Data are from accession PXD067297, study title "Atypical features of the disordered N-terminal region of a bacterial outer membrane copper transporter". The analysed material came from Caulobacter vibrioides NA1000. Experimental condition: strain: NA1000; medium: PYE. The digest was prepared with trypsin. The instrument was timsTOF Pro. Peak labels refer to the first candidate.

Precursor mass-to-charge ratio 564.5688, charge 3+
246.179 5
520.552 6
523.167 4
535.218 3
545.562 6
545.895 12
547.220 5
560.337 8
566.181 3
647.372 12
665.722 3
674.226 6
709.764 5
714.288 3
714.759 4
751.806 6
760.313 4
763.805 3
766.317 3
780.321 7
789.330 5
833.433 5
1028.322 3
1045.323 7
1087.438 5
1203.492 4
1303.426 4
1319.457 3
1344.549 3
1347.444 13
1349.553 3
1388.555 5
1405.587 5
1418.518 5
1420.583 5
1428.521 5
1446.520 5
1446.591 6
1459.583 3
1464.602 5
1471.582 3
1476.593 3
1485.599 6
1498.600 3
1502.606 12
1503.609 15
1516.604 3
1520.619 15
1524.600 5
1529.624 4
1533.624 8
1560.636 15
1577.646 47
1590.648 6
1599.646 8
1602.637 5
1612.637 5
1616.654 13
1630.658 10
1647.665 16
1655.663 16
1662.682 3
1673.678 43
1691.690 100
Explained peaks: -
Top candidate: unassigned